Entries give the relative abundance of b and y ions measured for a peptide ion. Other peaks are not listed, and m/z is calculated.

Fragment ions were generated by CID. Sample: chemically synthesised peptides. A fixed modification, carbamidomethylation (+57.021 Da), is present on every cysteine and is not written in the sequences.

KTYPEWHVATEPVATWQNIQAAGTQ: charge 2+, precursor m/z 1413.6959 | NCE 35
447.220 1 y5
575.278 6 y6
619.309 3 b5
688.362 3 y7
720.351 4 b12^2
802.405 2 y8
805.388 5 b6
805.404 5 b14^2
930.464 4 y9
942.447 11 b7
1041.515 40 b8
1070.018 4 b18^2
1104.545 3 y20^2
1112.552 24 b9
1116.543 9 y10
1126.560 14 b19^2
1190.590 34 b20^2
1213.600 22 b10
1217.591 37 y11
1217.593 37 y22^2
1226.108 43 b21^2
1261.627 37 b22^2
1288.628 4 y12
1290.138 24 b23^2
1299.125 8 y23^2
1340.661 44 b24^2
1342.643 100 b11
1349.648 10 y24^2
1387.696 9 y13

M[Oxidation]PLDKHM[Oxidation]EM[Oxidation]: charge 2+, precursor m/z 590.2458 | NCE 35
166.053 8 y1
245.095 3 b2
295.096 17 y2
301.154 3 b5^2
354.146 3 y5^2
358.180 10 b3
369.684 1 b6^2
442.131 26 y3
443.202 27 b7^2
468.202 33 y7^2
473.206 9 b4
507.723 100 b8^2
516.728 34 y8^2
579.190 20 y4
601.301 3 b5
707.285 12 y5
738.360 12 b6
822.312 23 y6
885.396 71 b7
935.396 9 y7
1014.438 88 b8
1032.449 2 y8

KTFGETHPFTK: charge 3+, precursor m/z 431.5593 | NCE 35
147.113 2 y1
198.118 1 y3^2
230.150 3 b2
246.644 16 y4^2
248.160 4 y2
282.145 1 b5^2
315.174 6 y5^2
332.669 1 b6^2
365.698 53 y6^2
377.218 1 b3
395.229 3 y3
401.198 19 b7^2
430.219 1 y7^2
449.725 2 b8^2
458.730 14 y8^2
492.282 68 y4
523.259 10 b9^2
532.264 44 y9^2
563.282 15 b5
573.783 19 b10^2
582.788 100 y10^2
629.341 6 y5
664.330 4 b6
730.388 4 y6
801.389 5 b7
859.431 2 y7
898.442 1 b8
916.452 11 y8
1045.510 1 b9
1063.521 1 y9

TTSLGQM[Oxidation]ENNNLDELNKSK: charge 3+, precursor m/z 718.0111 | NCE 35
203.103 1 b2
234.145 1 y2
290.135 2 b3
295.187 1 y5^2
362.240 1 y3
403.219 3 b4
417.222 2 y7^2
460.240 2 b5
476.283 3 y4
588.299 6 b6
589.367 6 y5
644.828 31 y11^2
709.350 24 y12^2
718.409 1 y6
735.334 2 b7
782.867 7 y13^2
833.436 4 y7
846.896 7 y14^2
864.377 3 b8
875.407 77 y15^2
931.949 26 y16^2
946.520 3 y8
959.944 4 b17^2
975.465 100 y17^2
978.420 2 b9
1003.460 2 b18^2
1060.563 1 y9
1092.463 1 b10
1174.606 1 y10
1206.505 1 b11
1288.649 2 y11
1319.590 1 b12
1434.617 1 b13
1563.659 1 b14

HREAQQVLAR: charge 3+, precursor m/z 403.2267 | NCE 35
147.587 2 b2^2
175.119 8 y1
180.124 1 y3^2
212.109 4 b3^2
229.658 2 y4^2
246.156 16 y2
247.627 4 b4^2
294.167 7 b2
311.656 49 b5^2
357.716 2 y6^2
359.240 88 y3
375.686 100 b6^2
393.235 3 y7^2
423.210 2 b3
425.220 59 b7^2
458.309 60 y4
481.762 14 b8^2
494.247 6 b4
517.281 7 b9^2
535.807 20 y9^2
586.367 34 y5
622.306 16 b5
714.426 1 y6
750.364 8 b6
785.463 1 y7
849.433 1 b7
914.505 1 y8

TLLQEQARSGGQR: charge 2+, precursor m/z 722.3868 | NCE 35
215.139 3 b2
303.178 1 y2
328.223 2 b3
360.199 2 y3
417.220 5 y4
430.228 10 y8^2
456.282 1 b4
494.750 5 y9^2
504.252 15 y5
514.280 1 b9^2
542.791 1 b10^2
558.779 2 y10^2
571.302 3 b11^2
585.324 5 b5
615.321 10 y11^2
635.331 2 b12^2
660.354 3 y6
671.863 5 y12^2
713.383 100 b6
731.391 1 y7
784.420 2 b7
859.449 2 y8
940.521 9 b8
988.492 2 y9
1027.553 4 b9
1084.575 3 b10
1116.550 1 y10
1141.596 2 b11
1229.635 1 y11
1269.655 13 b12
1342.719 1 y12

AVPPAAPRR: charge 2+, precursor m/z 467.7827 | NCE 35
171.113 1 b2
175.119 2 y1
250.159 1 y4^2
268.166 1 b3
285.677 1 y5^2
331.220 1 y2
334.204 2 y6^2
365.218 1 b4
380.727 1 b8^2
382.730 100 y7^2
428.273 4 y3
432.264 5 y8^2
436.255 4 b5
499.310 1 y4
507.293 2 b6
570.347 2 y5
604.345 1 b7
667.400 3 y6
760.446 1 b8
764.453 2 y7

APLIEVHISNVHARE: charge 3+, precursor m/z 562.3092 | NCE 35
169.097 2 b2
188.103 1 y3^2
256.632 4 y4^2
282.181 7 b3
304.162 6 y2
306.167 2 y5^2
363.188 2 y6^2
375.199 6 y3
380.721 4 b7^2
395.265 7 b4
406.704 6 y7^2
463.246 8 y8^2
480.779 5 b9^2
512.258 15 y4
524.308 10 b5
531.776 26 y9^2
581.310 28 y10^2
587.335 4 b11^2
611.326 5 y5
623.376 4 b6
645.831 62 y11^2
691.383 8 b13^2
702.373 100 y12^2
725.369 6 y6
758.915 72 y13^2
760.435 15 b7
769.434 36 b14^2
807.442 14 y14^2
812.401 13 y7
873.519 2 b8
925.485 6 y8
960.551 1 b9
1062.544 2 y9
1074.594 1 b10
1161.612 1 y10
1173.663 1 b11
1290.655 1 y11
1310.722 1 b12

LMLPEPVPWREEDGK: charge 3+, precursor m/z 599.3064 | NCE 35
204.134 1 y2
224.606 1 y4^2
245.132 13 b2
289.127 1 y5^2
319.161 1 y3
358.216 9 b3
448.204 1 y4
455.269 1 b4
460.217 1 y7^2
508.743 1 y8^2
558.278 1 y9^2
577.246 2 y5
584.311 2 b5
606.804 2 y10^2
610.336 1 b10^2
671.325 1 y11^2
674.858 1 b11^2
681.364 1 b6
719.852 100 y12^2
733.348 1 y6
739.379 1 b12^2
776.394 42 y13^2
780.432 1 b7
796.893 1 b13^2
825.403 1 b14^2
841.914 2 y14^2
919.427 1 y7
1016.480 1 y8
1063.564 1 b9
1212.601 1 y10
1348.708 1 b11